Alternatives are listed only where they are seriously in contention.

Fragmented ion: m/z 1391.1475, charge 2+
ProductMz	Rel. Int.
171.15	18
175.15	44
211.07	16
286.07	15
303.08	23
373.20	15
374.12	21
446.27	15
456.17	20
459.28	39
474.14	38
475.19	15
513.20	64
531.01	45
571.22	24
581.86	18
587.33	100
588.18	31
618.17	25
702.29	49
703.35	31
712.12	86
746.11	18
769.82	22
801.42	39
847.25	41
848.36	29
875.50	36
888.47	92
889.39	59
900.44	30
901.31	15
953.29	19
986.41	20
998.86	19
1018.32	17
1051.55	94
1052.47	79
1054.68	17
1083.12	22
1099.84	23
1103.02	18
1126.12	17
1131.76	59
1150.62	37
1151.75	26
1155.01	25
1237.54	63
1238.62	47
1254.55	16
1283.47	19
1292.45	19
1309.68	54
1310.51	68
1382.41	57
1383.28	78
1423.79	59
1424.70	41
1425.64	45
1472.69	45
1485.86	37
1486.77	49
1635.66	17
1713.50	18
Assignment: [Gln->pyro-Glu]-QFNTGSQTADNYYASVYSVDQGVKR (99%)
PTMs: cyclisation to pyroglutamate on the N-terminus
Calculated monoisotopic mass: 2780.2678 Da
Mass error: +4.5 ppm
Bonds covered: 17 of 24
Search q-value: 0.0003
Precursor neutral mass: 2780.280 Da
Stretches of unproven order: Q1-N3, A9-Y12, Y13-A14, G22-V23
Matched peaks:
- y5, 587.33
- y9, 1051.55
- y8, 888.47
- y9 isotope, 1052.47
- b12, 1310.51
- b5-H2O, 513.20
- y11, 1237.54
- y8 isotope, 889.39
- parent-H2O^2+, 1382.41
- y6, 702.29
- y11 isotope, 1238.62
- y1, 175.15
- b8, 847.25
- y4, 459.28
- y7, 801.42
- b4, 474.14
- y10, 1150.62
- y5 isotope, 588.18
- b9-H2O, 900.44
- b8 isotope, 848.36
- y10 isotope, 1151.75
- b6, 618.17
- y21^2+, 1155.01
- y2, 303.08
- b4-H2O, 456.17
- b12-H2O, 1292.45
- y18^2+, 1018.32
- y20^2+, 1126.12
- a4, 446.27
- b3, 373.20
- y2-NH3, 286.07
- b4 isotope, 475.19

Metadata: The peptides result from digestion with trypsin. Instrument = Orbitrap Fusion; fragmentation = HCD. The fragment scans are low resolution (about ±0.5 m/z).